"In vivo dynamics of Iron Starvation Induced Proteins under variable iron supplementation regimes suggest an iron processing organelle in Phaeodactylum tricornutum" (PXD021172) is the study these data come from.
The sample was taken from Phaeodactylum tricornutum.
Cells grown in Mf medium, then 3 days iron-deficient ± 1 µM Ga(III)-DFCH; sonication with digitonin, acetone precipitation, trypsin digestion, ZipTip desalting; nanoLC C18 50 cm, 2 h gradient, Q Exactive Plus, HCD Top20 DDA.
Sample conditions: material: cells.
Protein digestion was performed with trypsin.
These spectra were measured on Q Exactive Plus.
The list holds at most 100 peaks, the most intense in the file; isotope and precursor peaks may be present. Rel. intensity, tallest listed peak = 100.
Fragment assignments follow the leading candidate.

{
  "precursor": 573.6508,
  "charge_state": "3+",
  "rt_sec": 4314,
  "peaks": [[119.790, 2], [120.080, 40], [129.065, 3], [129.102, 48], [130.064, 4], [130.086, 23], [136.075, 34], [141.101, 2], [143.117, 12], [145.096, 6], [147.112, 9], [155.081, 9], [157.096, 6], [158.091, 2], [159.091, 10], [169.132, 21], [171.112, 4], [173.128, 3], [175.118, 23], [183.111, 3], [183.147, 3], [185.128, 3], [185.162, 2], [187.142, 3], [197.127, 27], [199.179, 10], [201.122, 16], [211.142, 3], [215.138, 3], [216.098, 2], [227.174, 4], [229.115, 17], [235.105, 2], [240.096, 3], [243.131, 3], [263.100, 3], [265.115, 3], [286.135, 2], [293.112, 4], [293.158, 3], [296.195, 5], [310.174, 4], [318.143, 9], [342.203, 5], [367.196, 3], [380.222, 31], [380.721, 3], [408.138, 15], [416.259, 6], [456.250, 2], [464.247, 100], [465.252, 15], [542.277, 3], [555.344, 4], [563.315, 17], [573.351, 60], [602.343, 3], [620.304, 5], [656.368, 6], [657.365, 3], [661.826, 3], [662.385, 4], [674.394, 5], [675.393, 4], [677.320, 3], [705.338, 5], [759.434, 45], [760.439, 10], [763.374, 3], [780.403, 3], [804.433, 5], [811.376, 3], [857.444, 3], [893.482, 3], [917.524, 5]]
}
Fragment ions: 147.112 (y1); 310.174 (y2); 367.196 (y3); 464.247 (y4); 563.315 (y5); 662.385 (y6); 759.434 (y7); 380.222 (y7^2); 157.096 (b2); 130.086 (y1-17); 129.102 (a2); 143.117 (internal AV-28); 155.081 (internal PG); 169.132 (internal VP-28); 171.112 (internal AV); 185.128 (internal LA); 197.127 (internal VP); 199.179 (internal LL-28); 201.122 (internal DL-28); 227.174 (internal LL); 229.115 (internal DL); 265.115 (internal YE-28); 293.112 (internal YE); 296.195 (internal VPV); 318.143 (internal PGY); 342.203 (internal DLL); 408.138 (internal YED); 136.075 (Y immonium); 380.721 (y7^2 M+1); 465.252 (y4 M+1); 760.439 (y7 M+1)
Interpretation: GVYEDLLAVPVVPGYK
Chance of being right: 99%
PTMs: none | Calculated monoisotopic mass: 1717.9291 Da | Explained intensity: 66% | Bond coverage: 8 of 15 | Protein's organism: Phaeodactylum tricornutum | Neutral mass: 1717.931 Da